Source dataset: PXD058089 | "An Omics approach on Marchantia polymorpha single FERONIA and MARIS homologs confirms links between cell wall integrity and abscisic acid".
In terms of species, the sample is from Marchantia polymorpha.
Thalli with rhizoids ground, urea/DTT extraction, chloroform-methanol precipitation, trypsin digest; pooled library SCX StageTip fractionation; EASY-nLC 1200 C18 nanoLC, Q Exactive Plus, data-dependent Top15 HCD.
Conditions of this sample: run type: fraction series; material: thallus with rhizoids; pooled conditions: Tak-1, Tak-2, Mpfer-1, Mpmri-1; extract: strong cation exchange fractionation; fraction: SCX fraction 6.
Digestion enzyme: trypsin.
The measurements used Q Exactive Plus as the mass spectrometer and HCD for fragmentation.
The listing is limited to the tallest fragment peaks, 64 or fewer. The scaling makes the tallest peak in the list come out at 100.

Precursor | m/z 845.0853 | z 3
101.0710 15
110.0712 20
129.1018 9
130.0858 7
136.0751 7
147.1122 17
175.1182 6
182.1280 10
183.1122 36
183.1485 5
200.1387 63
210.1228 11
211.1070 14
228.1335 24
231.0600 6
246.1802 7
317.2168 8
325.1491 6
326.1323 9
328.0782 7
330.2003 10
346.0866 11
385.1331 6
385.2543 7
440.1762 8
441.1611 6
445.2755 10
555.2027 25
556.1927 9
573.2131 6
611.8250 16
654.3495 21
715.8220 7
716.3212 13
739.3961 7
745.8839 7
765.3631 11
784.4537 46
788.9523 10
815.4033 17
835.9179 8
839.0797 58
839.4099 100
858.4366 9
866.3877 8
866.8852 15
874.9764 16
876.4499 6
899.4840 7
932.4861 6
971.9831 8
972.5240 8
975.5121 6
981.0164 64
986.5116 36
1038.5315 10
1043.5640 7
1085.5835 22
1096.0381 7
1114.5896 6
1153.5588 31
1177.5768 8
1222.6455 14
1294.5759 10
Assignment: QVDDDPDGDKLLHVSDPLEQAVK (99%)
PTMs: none; Monoisotopic mass: 2532.2344 Da; Error: -0.1 ppm; Cleavages seen: 16 of 22; Neutral mass: 2532.234 Da
Fragment matches: {"a1+": 101.0710, "imm. H": 110.0712, "y1-H2O+": 129.1018, "y1-NH3+": 130.0858, "y1+": 147.1122, "a2+": 200.1387, "b2-H2O+": 210.1228, "b2-NH3+": 211.1070, "b2+": 228.1335, "DD internal": 231.0600, "y2+": 246.1802, "y3+": 317.2168, "b3-H2O+": 325.1491, "b3-NH3+": 326.1323, "DDD internal": 346.0866, "DPDG internal": 385.1331, "b4-H2O+": 440.1762, "b4-NH3+": 441.1611, "y4+": 445.2755, "b5-H2O+": 555.2027, "b5-NH3+": 556.1927, "b5+": 573.2131, "y11++": 611.8250, "b13-H2O++": 715.8220, "b13-NH3++": 716.3212, "b14-H2O++": 765.3631, "y7+": 784.4537, "y14++": 788.9523, "precursor-H2O+++": 839.0797, "precursor-NH3+++": 839.4099, "b16-H2O++": 866.3877, "b16-NH3++": 866.8852, "y16++": 874.9764, "y8+": 899.4840, "y17++": 932.4861, "y18++": 981.0164, "y9+": 986.5116, "y19++": 1038.5315, "y10+": 1085.5835, "y20++": 1096.0381, "y21++": 1153.5588, "y11+": 1222.6455, "b12-NH3+": 1294.5759}